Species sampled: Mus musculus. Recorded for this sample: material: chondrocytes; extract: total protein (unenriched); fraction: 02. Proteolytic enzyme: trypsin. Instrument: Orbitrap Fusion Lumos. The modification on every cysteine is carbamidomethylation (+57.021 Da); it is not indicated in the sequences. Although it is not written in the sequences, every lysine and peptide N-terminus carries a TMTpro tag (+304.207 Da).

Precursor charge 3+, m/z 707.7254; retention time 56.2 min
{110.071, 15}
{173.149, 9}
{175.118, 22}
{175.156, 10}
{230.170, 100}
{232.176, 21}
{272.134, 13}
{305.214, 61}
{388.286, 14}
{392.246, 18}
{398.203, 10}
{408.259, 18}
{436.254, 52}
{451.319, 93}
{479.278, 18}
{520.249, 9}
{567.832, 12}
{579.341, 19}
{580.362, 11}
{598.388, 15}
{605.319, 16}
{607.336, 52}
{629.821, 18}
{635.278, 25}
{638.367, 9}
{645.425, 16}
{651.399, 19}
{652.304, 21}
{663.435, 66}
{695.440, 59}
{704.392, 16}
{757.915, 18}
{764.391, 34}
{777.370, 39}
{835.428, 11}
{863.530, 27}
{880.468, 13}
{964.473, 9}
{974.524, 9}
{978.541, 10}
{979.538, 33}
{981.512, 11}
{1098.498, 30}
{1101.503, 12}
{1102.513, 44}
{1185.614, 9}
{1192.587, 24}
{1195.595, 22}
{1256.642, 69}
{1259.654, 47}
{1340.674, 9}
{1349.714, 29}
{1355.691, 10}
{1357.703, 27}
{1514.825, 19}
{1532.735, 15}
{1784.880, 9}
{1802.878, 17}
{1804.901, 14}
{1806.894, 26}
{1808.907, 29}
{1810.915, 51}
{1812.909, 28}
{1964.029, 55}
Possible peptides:
  SSQPPADRDPAPFK, probability 0.99
Mods: only the fixed ones
Chemical formula: C82[13C]14H151N21[15N]4O28
Calculated monoisotopic mass: 2120.1511 Da
Mass error: +1.5 ppm
Matched intensity: 29%
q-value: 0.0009
Protein match: Cleavage and polyadenylation specificity factor subunit 1 (Cpsf1, Q9EPU4)
Location: 763-776
Observed mass: 2120.154 Da
Residues the ladder does not order: P5-D7, R8-D9
What each peak is:
305.214  tag ion
392.246  b(1)
451.319  y(1)
479.278  b(2)
567.832  y(7)++
579.341  a(3)
598.388  y(2)
607.336  b(3)
629.821  b(9)++
652.304  PPADRD internal
695.440  y(3)
704.392  b(4)
757.915  y(11)++
863.530  y(5)
1355.691  b(10)
1514.825  y(11)
Likely also present: MVNDAEK [z=2] - y(2) 580.362, y(3) 651.399, b(4) 764.391, b(5) 835.428, y(5) 880.468, b(6) 964.473, y(6) 979.538